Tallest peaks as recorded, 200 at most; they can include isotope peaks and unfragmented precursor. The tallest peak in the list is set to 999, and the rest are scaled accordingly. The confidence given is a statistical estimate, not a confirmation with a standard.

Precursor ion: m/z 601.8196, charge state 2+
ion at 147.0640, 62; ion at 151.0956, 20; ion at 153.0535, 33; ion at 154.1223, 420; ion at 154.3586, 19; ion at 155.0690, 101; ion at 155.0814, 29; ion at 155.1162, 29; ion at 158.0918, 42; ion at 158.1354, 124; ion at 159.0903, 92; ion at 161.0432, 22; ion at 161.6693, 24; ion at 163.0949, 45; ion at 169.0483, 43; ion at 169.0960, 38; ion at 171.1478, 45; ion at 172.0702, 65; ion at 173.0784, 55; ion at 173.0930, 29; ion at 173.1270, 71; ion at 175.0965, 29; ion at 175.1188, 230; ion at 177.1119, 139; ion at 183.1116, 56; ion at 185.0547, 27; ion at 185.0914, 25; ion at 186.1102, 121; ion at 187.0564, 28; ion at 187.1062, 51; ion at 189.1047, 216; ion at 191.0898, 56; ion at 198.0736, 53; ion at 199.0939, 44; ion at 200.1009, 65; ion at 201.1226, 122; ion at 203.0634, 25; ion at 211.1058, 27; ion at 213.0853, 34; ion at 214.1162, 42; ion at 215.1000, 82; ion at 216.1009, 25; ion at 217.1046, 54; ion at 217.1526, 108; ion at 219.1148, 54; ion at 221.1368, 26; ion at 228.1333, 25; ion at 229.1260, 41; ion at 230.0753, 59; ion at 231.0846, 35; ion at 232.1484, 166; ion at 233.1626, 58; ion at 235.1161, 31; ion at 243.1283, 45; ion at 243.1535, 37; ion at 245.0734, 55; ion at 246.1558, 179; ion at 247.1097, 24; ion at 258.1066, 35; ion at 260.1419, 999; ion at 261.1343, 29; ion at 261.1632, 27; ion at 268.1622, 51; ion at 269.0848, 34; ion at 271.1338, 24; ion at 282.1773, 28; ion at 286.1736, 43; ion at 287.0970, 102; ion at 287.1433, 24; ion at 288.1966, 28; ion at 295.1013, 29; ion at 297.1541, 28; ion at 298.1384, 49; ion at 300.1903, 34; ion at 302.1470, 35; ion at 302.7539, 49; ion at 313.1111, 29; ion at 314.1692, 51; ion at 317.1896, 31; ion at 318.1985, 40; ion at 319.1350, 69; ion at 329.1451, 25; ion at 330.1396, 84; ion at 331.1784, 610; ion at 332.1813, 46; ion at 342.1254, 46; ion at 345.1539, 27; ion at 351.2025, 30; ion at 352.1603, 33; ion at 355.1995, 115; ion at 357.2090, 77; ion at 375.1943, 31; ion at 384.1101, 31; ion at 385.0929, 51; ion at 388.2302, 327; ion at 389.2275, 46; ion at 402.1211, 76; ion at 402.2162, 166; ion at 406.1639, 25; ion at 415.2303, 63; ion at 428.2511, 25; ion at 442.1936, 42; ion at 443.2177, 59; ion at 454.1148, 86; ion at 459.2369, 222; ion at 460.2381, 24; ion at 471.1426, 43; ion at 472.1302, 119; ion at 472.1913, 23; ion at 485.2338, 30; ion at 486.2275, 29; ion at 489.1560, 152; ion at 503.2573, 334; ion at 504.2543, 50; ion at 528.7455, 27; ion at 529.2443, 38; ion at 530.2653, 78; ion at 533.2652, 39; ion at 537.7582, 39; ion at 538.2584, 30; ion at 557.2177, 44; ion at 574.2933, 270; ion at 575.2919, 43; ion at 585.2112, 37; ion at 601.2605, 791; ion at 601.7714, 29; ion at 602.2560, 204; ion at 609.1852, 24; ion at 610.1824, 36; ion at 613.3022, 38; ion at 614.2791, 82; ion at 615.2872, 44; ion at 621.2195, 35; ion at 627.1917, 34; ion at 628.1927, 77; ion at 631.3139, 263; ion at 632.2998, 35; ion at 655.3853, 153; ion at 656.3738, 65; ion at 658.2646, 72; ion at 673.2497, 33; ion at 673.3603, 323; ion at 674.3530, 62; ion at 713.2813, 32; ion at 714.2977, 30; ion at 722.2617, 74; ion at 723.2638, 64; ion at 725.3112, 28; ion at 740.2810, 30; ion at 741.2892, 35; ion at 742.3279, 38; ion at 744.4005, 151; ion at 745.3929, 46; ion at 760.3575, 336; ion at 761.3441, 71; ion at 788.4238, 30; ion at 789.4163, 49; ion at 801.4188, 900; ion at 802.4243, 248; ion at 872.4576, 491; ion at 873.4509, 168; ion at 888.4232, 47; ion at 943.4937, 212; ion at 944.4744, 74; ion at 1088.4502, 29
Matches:
1. SRSQGIADAAAR - 95%
Theoretical neutral mass: 1201.6163 Da | Precursor mass error: +6.9 ppm | Intensity explained: 14% | Bond coverage: 8 of 11 | Protein: Translation initiation factor eIF2B subunit delta (CHLRE_12g558650v5, A0A2K3D5N4) | Organism: Chlamydomonas reinhardtii
Matched peaks:
y1-NH3	158.0918
y1	175.1188
y2	246.1558
ADA internal	258.1066
y3	317.1896
ADAA internal	329.1451
y4	388.2302
y5-NH3	486.2275
y5	503.2573
y6	574.2933
y6 isotope	575.2919
y8	744.4005
y9	872.4576

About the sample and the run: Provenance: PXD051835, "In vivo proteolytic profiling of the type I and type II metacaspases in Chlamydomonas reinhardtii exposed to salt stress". Taxon: Chlamydomonas reinhardtii. Recorded for this sample: material: cells; extract: N-terminal peptides enriched by strong cation exchange; mix: wild type (light label) and metacaspase mutant (heavy label). The digesting enzyme was trypsin. Fragment spectra were generated by HCD and measured on Q Exactive HF.